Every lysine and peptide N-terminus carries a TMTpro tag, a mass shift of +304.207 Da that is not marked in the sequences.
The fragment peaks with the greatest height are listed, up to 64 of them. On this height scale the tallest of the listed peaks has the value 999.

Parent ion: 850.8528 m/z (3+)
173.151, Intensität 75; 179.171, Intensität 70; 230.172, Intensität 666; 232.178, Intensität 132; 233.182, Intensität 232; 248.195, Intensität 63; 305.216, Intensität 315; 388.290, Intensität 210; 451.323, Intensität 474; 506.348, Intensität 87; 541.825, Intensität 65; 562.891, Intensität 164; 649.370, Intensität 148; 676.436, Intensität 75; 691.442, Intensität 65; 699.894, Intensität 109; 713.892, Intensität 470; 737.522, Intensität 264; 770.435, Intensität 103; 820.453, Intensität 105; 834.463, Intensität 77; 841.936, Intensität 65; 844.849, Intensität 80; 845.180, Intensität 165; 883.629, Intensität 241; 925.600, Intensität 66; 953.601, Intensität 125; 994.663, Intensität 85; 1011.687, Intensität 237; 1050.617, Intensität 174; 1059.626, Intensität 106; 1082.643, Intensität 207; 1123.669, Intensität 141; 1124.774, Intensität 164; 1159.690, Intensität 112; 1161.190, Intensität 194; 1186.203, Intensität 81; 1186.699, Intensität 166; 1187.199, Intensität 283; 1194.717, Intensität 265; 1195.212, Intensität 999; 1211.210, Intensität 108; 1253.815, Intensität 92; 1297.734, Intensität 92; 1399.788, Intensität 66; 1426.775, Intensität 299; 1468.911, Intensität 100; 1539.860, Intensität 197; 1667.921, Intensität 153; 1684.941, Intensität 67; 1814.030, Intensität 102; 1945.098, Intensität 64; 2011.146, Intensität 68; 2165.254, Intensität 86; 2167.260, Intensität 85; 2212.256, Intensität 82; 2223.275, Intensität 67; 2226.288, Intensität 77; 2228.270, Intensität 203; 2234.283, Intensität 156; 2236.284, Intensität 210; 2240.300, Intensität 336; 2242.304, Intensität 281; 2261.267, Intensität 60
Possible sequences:
1. KSEESQEIQKK (0.99)
Modified residues: only the fixed ones; Calculated mass: 2549.5171 Da; Precursor mass error: +7.6 ppm; Bond coverage: 9 of 10; From protein: Rho-associated protein kinase 2 (Rock2, P70336); Protein positions: 438-448; Taxon: Mus musculus; Precursor neutral mass: 2549.537 Da
Marked peaks:
* 451.323 = y1
* 713.892 = b7^2+
* 305.216 = intact tag
* 1426.775 = b7
* 737.522 = b1
* 883.629 = y2
* 1011.687 = y3
* 1082.643 = b4
* 1539.860 = b8
* 1050.617 = b10^2+
* 845.180 = prec-NH3^3+
* 562.891 = y4^2+
* 1124.774 = y4
* 1667.921 = b9
* 649.370 = b6^2+
* 953.601 = b3
* 770.435 = b8^2+
* 1814.030 = y10
* 1468.911 = y7
* 1297.734 = b6
* 1253.815 = y5
* 506.348 = y3^2+
* 994.663 = y3-NH3
* 844.849 = prec-H2O^3+
* 834.463 = b9^2+
* 925.600 = a3
* 691.442 = y6^2+
* 541.825 = b4^2+

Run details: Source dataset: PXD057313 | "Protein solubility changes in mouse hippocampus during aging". The biological source of the sample is Mus musculus. Experimental condition: run type: fraction series; material: hippocampus; fraction: 1. Cleaved with trypsin. Instrument: Orbitrap Exploris 480, HCD.